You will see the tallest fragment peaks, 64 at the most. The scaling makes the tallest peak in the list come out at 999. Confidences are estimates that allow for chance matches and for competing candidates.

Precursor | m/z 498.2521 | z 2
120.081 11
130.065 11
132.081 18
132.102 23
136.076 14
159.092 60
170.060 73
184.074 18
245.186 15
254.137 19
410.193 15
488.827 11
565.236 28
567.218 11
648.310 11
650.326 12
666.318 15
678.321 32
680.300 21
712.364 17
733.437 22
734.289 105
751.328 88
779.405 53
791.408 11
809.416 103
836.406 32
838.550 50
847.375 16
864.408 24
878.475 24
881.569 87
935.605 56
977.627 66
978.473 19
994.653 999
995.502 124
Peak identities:
mz,ion
132.102,y1
159.092,imm(W)
245.186,y2
712.364,y7
791.408,y8-H2O
809.416,y8
836.406,a8
864.408,b8
995.502,precursor
Likeliest peptide: WPTGHGDII (90%)
Modifications: none
Elemental formula: C46H66N12O13
Theoretical neutral mass: 994.4872 Da
Error: +2.4 ppm
Intensity explained: 18%
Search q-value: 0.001
Protein: Protein NKG7 (NKG7, Q16617)
Residues: 43-51
Protein's organism: Homo sapiens
Stretches of unproven order: T3-D7

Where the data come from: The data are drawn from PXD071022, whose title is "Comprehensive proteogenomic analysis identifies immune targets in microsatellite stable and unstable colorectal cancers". The specimen is from Homo sapiens. Digestion protocol: none (no protease). The mass spectrometer used for acquisition was Orbitrap Ascend.